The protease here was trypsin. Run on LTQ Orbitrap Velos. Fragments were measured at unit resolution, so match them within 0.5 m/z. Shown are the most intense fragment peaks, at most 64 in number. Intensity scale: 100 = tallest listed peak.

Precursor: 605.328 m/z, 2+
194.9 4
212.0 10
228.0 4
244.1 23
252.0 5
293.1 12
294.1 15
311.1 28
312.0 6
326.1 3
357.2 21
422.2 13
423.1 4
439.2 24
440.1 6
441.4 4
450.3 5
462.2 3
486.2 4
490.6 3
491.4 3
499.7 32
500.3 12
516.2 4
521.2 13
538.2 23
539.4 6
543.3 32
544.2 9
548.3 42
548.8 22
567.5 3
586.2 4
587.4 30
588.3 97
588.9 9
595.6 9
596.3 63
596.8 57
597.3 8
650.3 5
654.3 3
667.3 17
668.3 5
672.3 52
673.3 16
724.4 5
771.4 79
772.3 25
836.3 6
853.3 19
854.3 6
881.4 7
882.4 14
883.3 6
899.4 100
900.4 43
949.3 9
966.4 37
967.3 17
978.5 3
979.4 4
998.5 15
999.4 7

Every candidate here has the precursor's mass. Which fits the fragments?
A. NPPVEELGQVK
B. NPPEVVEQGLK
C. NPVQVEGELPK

C
How many b and y ions match? 7 for A, 6 for B and 19 for C.

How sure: very strong, 99%
Peak labels: {"y2": 244.1, "y3": 357.2, "y4": 486.2, "y5": 543.3, "y6": 672.3, "y7": 771.4, "y8": 899.4, "y8 2+": 450.3, "y9": 998.5, "y9 2+": 499.7, "y10 2+": 548.3, "b2": 212.0, "b3": 311.1, "b4": 439.2, "b5": 538.2, "b6": 667.3, "b7": 724.4, "b8": 853.3, "b9": 966.4, "y6-H2O": 654.3, "y8-H2O": 881.4, "y8-NH3": 882.4, "b2-NH3": 194.9, "b3-H2O": 293.1, "b3-NH3": 294.1, "b4-NH3": 422.2, "b5-NH3": 521.2, "b6-NH3": 650.3, "b8-NH3": 836.3, "b9-NH3": 949.3, "precursor-H2O 2+": 596.3, "b4-NH3 M+1": 423.1, "b4 M+1": 440.1, "b5 M+1": 539.4, "y5 M+1": 544.2, "b6 M+1": 668.3, "y6 M+1": 673.3, "y7 M+1": 772.3, "b8 M+1": 854.3, "y8-NH3 M+1": 883.3, "y8 M+1": 900.4, "b9 M+1": 967.3, "y9 M+1": 999.4}